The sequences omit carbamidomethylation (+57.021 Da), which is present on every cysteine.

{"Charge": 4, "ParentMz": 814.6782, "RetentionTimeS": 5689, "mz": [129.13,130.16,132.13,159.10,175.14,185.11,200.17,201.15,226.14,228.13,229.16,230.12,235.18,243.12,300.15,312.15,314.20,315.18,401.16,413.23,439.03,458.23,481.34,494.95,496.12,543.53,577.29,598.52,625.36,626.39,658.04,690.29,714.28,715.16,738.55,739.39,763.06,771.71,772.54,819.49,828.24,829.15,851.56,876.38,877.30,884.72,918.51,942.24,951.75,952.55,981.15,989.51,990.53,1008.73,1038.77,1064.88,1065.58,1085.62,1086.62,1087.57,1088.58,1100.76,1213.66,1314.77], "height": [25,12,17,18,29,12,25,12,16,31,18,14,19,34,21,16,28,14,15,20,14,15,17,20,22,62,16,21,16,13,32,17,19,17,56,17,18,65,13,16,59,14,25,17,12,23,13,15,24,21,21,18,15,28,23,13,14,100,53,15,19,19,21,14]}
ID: FKDWPSDLVGNNDLLNLTQPHIIEAIHR [near certain, 99%]
Modified residues: none
Calculated monoisotopic mass: 3254.6836 Da
Precursor error: +0.0 ppm
Backbone bonds with an ion: 17 of 27
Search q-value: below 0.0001
Taxon: Mycolicibacterium smegmatis
Neutral mass: 3254.684 Da
Matched peaks: y9 (1085.62); y13²⁺ (771.71); y9²⁺ (543.53); y14²⁺ (828.24); y6 (738.55); y9+i (1086.62); y11²⁺ (658.04); y1 (175.14); y7 (851.56); y15²⁺ (884.72); y10 (1213.66); y8²⁺ (494.95); b9 (1088.58); b8 (989.51); imm(W) (159.10); b7 (876.38); y6+i (739.39); b4 (577.29); y5 (625.36); y2 (312.15); y16²⁺ (942.24); y11 (1314.77); b7+i (877.30)

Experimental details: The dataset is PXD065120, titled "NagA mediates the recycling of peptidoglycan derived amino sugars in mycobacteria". Sample organism: Mycolicibacterium smegmatis. Conditions of this sample: material: whole cells; medium: Middlebrook 7H9; time: mid-exponential phase (OD600 0.8); genotype: wild type. Digestion protease: trypsin. Measurements were performed with Orbitrap Fusion as the instrument. MS2 resolution: low (0.5 m/z tolerance).